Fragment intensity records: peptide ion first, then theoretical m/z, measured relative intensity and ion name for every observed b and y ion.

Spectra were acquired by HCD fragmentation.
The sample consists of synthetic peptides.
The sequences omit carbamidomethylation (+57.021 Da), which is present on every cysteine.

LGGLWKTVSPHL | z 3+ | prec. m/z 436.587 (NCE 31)
132.102, int 5 <y1>
171.113, int 30 <b2>
228.134, int 36 <b3>
269.161, int 90 <y2>
366.214, int 100 <y3>
391.232, int 9 <y7 2+>
453.246, int 41 <y4>
484.272, int 23 <y8 2+>
540.814, int 5 <y9 2+>
552.314, int 23 <y5>
569.324, int 13 <y10 2+>
588.830, int 14 <b11 2+>
597.835, int 83 <y11 2+>
653.362, int 84 <y6>
756.440, int 5 <b7>
781.457, int 65 <y7>
967.536, int 17 <y8>

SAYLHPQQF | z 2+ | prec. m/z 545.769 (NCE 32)
159.076, int 80 <b2>
166.086, int 91 <y1>
294.145, int 30 <y2>
322.140, int 44 <b3>
519.256, int 100 <y4>
572.283, int 54 <b5>
769.399, int 46 <y6>
797.394, int 36 <b7>
925.453, int 35 <b8>
932.462, int 66 <y7>

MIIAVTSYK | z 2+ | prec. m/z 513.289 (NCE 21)
147.113, int 2 <y1>
245.132, int 53 <b2>
310.176, int 1 <y2>
358.216, int 11 <b3>
391.226, int 8 <y7 2+>
397.208, int 2 <y3>
429.253, int 5 <b4>
447.768, int 1 <y8 2+>
498.256, int 7 <y4>
528.321, int 2 <b5>
597.324, int 12 <y5>
668.361, int 32 <y6>
781.445, int 100 <y7>
894.529, int 9 <y8>

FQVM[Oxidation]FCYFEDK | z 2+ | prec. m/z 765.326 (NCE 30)
147.113, int 10 <y1>
262.140, int 20 <y2>
276.134, int 100 <b2>
375.203, int 15 <b3>
391.182, int 10 <y3>
522.238, int 9 <b4>
538.251, int 20 <y4>
578.228, int 3 <y8 2+>
701.314, int 16 <y5>
861.345, int 19 <y6>
1008.413, int 44 <y7>
1155.448, int 28 <y8>
1254.517, int 41 <y9>